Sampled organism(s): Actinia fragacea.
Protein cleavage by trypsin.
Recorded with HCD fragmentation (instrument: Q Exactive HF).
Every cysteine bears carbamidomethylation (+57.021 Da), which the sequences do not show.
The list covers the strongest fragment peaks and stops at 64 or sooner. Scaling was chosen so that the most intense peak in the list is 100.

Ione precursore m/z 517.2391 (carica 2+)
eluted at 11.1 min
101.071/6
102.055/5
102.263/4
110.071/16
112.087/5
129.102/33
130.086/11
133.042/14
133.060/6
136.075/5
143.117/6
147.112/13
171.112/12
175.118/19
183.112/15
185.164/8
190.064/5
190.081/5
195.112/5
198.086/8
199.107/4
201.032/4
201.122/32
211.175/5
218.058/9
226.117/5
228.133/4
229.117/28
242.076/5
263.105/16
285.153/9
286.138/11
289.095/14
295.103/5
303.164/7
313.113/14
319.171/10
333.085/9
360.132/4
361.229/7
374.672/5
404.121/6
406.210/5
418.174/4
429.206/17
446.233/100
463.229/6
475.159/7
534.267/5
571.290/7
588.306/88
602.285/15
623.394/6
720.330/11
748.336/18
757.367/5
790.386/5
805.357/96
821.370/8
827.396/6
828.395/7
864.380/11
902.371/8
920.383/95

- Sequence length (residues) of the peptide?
  It contains 10 residues.

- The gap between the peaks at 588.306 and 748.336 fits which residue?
  With a residue mass of 160.031, cysteine (C) with carbamidomethylation matches the gap of 160.030.

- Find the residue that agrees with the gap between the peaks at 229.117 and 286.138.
  The separation is 57.021, consistent with glycine (G) at residue mass 57.021.

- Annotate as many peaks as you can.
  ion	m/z
y_1	175.118
y_4	446.233
y_6	588.306
y_7	748.336
y_7++	374.672
y_8	805.357
y_9	920.383
b_2	229.117
b_3	286.138
y_4-NH3	429.206
y_9-H2O	902.371
a_2	201.122
internal GC-CO	190.064
internal GC	218.058
internal GCA	289.095
internal DGC	333.085
internal GCAA	360.132
internal DGCA	404.121
Imm-R-NH3	112.087
Imm-C(cam)	133.042

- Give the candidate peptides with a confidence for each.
  IDGCAAPSSR
Est. probability: 0.99
Next best: none

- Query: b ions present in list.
  b2 and b3.

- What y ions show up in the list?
  y1, y4, y6, y7, y8 and y9.

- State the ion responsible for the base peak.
  m/z 446.233: y_4, the last 4 residues (PSSR), charge 1+.